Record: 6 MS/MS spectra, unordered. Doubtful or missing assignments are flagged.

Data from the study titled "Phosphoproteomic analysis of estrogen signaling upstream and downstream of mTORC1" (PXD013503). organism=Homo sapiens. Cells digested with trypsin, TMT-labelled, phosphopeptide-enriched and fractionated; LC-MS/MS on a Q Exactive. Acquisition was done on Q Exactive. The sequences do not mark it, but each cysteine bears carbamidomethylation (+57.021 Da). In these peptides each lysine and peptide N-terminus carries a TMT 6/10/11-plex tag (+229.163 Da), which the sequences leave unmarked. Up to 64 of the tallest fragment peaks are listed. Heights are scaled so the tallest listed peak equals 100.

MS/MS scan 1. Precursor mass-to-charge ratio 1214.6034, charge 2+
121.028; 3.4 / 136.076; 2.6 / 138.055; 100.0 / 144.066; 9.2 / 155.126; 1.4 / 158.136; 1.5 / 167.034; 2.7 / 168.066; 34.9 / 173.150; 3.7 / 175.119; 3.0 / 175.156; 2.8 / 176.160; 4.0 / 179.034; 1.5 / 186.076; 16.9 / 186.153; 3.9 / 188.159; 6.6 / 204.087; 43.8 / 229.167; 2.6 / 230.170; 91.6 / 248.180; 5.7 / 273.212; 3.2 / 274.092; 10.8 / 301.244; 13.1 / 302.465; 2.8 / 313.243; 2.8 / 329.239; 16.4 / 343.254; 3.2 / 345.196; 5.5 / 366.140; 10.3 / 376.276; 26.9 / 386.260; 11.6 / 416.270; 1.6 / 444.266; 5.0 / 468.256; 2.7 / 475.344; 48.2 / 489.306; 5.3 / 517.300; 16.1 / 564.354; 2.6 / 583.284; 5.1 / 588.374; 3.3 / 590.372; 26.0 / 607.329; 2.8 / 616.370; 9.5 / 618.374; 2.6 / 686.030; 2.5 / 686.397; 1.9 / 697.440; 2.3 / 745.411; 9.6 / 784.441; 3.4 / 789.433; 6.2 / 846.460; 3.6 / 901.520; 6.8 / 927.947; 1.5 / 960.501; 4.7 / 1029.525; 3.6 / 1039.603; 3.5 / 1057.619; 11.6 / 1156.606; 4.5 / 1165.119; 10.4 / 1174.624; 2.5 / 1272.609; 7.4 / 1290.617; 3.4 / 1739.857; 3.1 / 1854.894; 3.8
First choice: VGMVETNS[+79.9663]QDRPVDDVK as its M+1 isotope, probability 98%
Modified residues: phosphorylation on S8 | Chemical formula: C93[13C]8H170N25[15N]2O37PS | Bond coverage: 12 of 16
Interpreted peaks:
121.028; 3.4 = n/a / 136.076; 2.6 = n/a / 138.055; 100.0 = n/a / 144.066; 9.2 = n/a / 155.126; 1.4 = n/a / 158.136; 1.5 = n/a / 167.034; 2.7 = n/a / 168.066; 34.9 = n/a / 173.150; 3.7 = n/a / 175.119; 3.0 = n/a / 175.156; 2.8 = n/a / 176.160; 4.0 = n/a / 179.034; 1.5 = n/a / 186.076; 16.9 = n/a / 186.153; 3.9 = n/a / 188.159; 6.6 = n/a / 204.087; 43.8 = n/a / 229.167; 2.6 = n/a / 230.170; 91.6 = cleaved tag / 248.180; 5.7 = n/a / 273.212; 3.2 = n/a / 274.092; 10.8 = n/a / 301.244; 13.1 = a(1) / 302.465; 2.8 = n/a / 313.243; 2.8 = n/a / 329.239; 16.4 = b(1) / 343.254; 3.2 = n/a / 345.196; 5.5 = n/a / 366.140; 10.3 = n/a / 376.276; 26.9 = y(1) / 386.260; 11.6 = b(2) / 416.270; 1.6 = n/a / 444.266; 5.0 = n/a / 468.256; 2.7 = DRPV internal / 475.344; 48.2 = y(2) / 489.306; 5.3 = a(3) / 517.300; 16.1 = b(3) / 564.354; 2.6 = n/a / 583.284; 5.1 = n/a / 588.374; 3.3 = a(4) / 590.372; 26.0 = y(3) / 607.329; 2.8 = n/a / 616.370; 9.5 = b(4) / 618.374; 2.6 = n/a / 686.030; 2.5 = n/a / 686.397; 1.9 = n/a / 697.440; 2.3 = n/a / 745.411; 9.6 = b(5) / 784.441; 3.4 = n/a / 789.433; 6.2 = n/a / 846.460; 3.6 = b(6) / 901.520; 6.8 = y(6) / 927.947; 1.5 = b(15)-98^2 / 960.501; 4.7 = b(7) / 1029.525; 3.6 = b(8)-98 / 1039.603; 3.5 = y(7)-18 / 1057.619; 11.6 = y(7) / 1156.606; 4.5 = n/a / 1165.119; 10.4 = prec-98^2 / 1174.624; 2.5 = n/a / 1272.609; 7.4 = b(10)-98 / 1290.617; 3.4 = n/a / 1739.857; 3.1 = b(14)-98 / 1854.894; 3.8 = b(15)-98

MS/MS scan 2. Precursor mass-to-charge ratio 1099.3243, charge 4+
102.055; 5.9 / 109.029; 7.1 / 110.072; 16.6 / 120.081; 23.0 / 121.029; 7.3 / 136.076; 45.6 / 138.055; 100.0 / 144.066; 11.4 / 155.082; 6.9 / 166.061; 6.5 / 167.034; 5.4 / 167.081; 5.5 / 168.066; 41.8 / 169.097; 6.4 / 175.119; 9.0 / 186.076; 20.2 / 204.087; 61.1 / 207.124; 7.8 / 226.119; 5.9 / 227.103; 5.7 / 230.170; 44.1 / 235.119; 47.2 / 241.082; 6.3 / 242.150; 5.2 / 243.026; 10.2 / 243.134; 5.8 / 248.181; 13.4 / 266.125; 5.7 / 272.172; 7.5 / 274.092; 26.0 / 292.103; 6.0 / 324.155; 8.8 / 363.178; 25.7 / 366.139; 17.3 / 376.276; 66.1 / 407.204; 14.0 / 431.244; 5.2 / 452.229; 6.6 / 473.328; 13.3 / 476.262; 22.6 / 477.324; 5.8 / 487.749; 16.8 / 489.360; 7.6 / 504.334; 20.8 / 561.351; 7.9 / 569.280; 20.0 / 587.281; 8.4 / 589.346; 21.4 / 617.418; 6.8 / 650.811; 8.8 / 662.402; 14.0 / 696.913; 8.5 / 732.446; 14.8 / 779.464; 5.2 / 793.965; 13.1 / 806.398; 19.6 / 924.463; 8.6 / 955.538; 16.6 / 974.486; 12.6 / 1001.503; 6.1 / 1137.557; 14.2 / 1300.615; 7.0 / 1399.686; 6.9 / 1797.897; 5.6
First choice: not identified

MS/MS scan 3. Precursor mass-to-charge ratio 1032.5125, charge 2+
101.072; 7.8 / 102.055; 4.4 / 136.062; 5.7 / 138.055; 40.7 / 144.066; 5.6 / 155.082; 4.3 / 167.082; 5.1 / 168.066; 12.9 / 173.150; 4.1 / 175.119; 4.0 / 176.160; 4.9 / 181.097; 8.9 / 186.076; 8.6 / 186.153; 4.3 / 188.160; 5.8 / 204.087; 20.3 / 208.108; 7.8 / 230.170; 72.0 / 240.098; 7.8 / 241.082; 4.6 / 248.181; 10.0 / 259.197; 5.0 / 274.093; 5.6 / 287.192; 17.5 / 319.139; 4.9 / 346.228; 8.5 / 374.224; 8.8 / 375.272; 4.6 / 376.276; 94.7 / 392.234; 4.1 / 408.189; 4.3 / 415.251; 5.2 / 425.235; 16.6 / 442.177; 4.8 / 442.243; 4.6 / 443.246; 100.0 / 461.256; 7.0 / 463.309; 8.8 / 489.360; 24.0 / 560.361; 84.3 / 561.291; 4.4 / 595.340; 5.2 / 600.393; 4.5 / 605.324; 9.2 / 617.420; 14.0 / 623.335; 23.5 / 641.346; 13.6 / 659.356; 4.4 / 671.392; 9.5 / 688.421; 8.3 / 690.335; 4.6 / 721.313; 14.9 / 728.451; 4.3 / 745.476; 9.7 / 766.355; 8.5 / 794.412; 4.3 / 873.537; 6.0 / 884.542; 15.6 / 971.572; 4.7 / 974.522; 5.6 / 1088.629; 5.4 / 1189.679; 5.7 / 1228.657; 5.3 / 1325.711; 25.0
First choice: GSS[+79.9663]PTPPCSPVQPSK, probability 70%; else GSSPT[+79.9663]PPCSPVQPSK, probability 25%
Interpreted peaks under the best match:
101.072; 7.8 = immonium Q / 102.055; 4.4 = n/a / 136.062; 5.7 = n/a / 138.055; 40.7 = n/a / 144.066; 5.6 = n/a / 155.082; 4.3 = n/a / 167.082; 5.1 = n/a / 168.066; 12.9 = n/a / 173.150; 4.1 = n/a / 175.119; 4.0 = n/a / 176.160; 4.9 = n/a / 181.097; 8.9 = n/a / 186.076; 8.6 = n/a / 186.153; 4.3 = n/a / 188.160; 5.8 = n/a / 204.087; 20.3 = n/a / 208.108; 7.8 = n/a / 230.170; 72.0 = cleaved tag / 240.098; 7.8 = n/a / 241.082; 4.6 = n/a / 248.181; 10.0 = n/a / 259.197; 5.0 = a(1) / 274.093; 5.6 = n/a / 287.192; 17.5 = b(1) / 319.139; 4.9 = n/a / 346.228; 8.5 = a(2) / 374.224; 8.8 = b(2) / 375.272; 4.6 = n/a / 376.276; 94.7 = y(1) / 392.234; 4.1 = n/a / 408.189; 4.3 = n/a / 415.251; 5.2 = n/a / 425.235; 16.6 = n/a / 442.177; 4.8 = PPCS internal / 442.243; 4.6 = n/a / 443.246; 100.0 = b(3)-98 / 461.256; 7.0 = n/a / 463.309; 8.8 = y(2) / 489.360; 24.0 = n/a / 560.361; 84.3 = y(3) / 561.291; 4.4 = n/a / 595.340; 5.2 = n/a / 600.393; 4.5 = n/a / 605.324; 9.2 = n/a / 617.420; 14.0 = n/a / 623.335; 23.5 = n/a / 641.346; 13.6 = b(5)-98 / 659.356; 4.4 = n/a / 671.392; 9.5 = y(4)-17 / 688.421; 8.3 = y(4) / 690.335; 4.6 = n/a / 721.313; 14.9 = b(5)-18 / 728.451; 4.3 = n/a / 745.476; 9.7 = n/a / 766.355; 8.5 = n/a / 794.412; 4.3 = n/a / 873.537; 6.0 = n/a / 884.542; 15.6 = y(6) / 971.572; 4.7 = y(7) / 974.522; 5.6 = n/a / 1088.629; 5.4 = n/a / 1189.679; 5.7 = n/a / 1228.657; 5.3 = y(9) / 1325.711; 25.0 = y(10)

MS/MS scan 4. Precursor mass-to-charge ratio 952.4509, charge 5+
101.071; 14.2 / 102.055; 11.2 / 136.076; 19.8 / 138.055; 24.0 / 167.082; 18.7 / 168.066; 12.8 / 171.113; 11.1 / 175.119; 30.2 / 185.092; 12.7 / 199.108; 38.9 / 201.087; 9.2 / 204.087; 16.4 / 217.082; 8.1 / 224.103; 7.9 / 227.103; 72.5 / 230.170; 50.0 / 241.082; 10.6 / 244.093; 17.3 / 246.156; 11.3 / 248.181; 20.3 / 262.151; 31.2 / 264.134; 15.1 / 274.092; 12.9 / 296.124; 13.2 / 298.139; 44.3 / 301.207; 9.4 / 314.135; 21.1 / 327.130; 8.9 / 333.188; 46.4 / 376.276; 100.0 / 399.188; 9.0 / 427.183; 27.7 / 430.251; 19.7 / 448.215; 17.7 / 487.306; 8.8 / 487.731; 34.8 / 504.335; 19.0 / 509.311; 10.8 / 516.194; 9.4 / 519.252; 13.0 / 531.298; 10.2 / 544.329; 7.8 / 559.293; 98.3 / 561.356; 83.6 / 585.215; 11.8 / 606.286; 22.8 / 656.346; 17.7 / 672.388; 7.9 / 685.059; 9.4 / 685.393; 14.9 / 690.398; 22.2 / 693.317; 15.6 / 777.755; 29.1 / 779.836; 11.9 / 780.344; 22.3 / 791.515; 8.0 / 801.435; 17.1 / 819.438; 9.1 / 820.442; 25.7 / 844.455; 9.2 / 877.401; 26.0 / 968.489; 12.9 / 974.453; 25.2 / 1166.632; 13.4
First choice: no confident match

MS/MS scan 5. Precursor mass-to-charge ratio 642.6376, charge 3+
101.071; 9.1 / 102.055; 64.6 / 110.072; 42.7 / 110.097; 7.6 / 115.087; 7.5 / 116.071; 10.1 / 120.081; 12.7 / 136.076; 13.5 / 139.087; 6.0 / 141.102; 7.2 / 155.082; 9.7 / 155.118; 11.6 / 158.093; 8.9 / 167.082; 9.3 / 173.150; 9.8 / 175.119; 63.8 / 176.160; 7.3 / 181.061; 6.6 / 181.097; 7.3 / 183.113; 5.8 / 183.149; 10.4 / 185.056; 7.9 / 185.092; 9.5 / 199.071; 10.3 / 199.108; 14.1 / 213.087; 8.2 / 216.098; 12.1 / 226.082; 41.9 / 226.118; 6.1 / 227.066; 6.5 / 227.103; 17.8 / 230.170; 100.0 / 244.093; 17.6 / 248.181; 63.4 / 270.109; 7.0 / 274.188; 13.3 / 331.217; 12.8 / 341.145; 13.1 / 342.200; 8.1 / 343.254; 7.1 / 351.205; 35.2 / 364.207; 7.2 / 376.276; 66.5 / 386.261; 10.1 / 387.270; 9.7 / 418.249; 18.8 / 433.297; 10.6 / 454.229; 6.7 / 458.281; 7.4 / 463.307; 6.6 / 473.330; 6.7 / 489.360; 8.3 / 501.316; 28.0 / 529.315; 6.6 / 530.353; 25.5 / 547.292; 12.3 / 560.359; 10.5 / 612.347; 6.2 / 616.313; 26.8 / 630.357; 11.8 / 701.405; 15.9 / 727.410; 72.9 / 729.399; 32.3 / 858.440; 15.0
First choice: TSES[+79.9663]LENEPENLVR, probability 99%
Modified residues: phosphorylation on S4 | Chemical formula: C74[13C]4H130N20[15N]O33P | Bond coverage: 9 of 13
Interpreted peaks:
101.071; 9.1 = n/a / 102.055; 64.6 = immonium E / 110.072; 42.7 = n/a / 110.097; 7.6 = n/a / 115.087; 7.5 = n/a / 116.071; 10.1 = n/a / 120.081; 12.7 = n/a / 136.076; 13.5 = n/a / 139.087; 6.0 = n/a / 141.102; 7.2 = n/a / 155.082; 9.7 = n/a / 155.118; 11.6 = n/a / 158.093; 8.9 = y(1)-17 / 167.082; 9.3 = n/a / 173.150; 9.8 = n/a / 175.119; 63.8 = y(1) / 176.160; 7.3 = n/a / 181.061; 6.6 = n/a / 181.097; 7.3 = n/a / 183.113; 5.8 = n/a / 183.149; 10.4 = n/a / 185.056; 7.9 = n/a / 185.092; 9.5 = n/a / 199.071; 10.3 = n/a / 199.108; 14.1 = n/a / 213.087; 8.2 = n/a / 216.098; 12.1 = n/a / 226.082; 41.9 = n/a / 226.118; 6.1 = n/a / 227.066; 6.5 = n/a / 227.103; 17.8 = n/a / 230.170; 100.0 = cleaved tag / 244.093; 17.6 = n/a / 248.181; 63.4 = n/a / 270.109; 7.0 = n/a / 274.188; 13.3 = y(2) / 331.217; 12.8 = b(1) / 341.145; 13.1 = NEP internal / 342.200; 8.1 = n/a / 343.254; 7.1 = n/a / 351.205; 35.2 = n/a / 364.207; 7.2 = y(6)^2 / 376.276; 66.5 = n/a / 386.261; 10.1 = n/a / 387.270; 9.7 = y(3) / 418.249; 18.8 = b(2) / 433.297; 10.6 = n/a / 454.229; 6.7 = PENL internal / 458.281; 7.4 = n/a / 463.307; 6.6 = n/a / 473.330; 6.7 = n/a / 489.360; 8.3 = n/a / 501.316; 28.0 = y(4) / 529.315; 6.6 = n/a / 530.353; 25.5 = n/a / 547.292; 12.3 = b(3) / 560.359; 10.5 = n/a / 612.347; 6.2 = y(5)-18 / 616.313; 26.8 = b(4)-98 / 630.357; 11.8 = y(5) / 701.405; 15.9 = n/a / 727.410; 72.9 = y(6) / 729.399; 32.3 = b(5)-98 / 858.440; 15.0 = b(6)-98

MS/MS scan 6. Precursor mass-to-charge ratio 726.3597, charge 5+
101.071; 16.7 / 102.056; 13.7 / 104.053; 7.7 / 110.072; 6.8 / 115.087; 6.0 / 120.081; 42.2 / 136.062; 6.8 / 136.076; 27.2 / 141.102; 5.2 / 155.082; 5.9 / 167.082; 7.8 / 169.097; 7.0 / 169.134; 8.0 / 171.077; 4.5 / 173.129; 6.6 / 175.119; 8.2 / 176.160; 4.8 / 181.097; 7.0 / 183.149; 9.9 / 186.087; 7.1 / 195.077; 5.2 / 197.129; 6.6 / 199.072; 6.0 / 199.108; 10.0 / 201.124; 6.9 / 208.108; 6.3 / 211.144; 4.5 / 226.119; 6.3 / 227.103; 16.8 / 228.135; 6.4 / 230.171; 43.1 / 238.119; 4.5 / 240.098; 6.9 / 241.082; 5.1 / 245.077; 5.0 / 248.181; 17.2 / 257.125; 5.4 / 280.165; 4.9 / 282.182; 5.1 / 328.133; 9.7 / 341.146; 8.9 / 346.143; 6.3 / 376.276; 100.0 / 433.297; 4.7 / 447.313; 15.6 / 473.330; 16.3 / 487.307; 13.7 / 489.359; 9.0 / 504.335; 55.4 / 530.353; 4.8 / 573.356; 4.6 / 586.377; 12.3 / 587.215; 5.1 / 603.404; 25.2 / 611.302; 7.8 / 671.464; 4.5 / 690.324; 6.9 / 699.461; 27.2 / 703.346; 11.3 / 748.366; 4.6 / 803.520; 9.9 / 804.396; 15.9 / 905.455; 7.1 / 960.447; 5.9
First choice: no confident match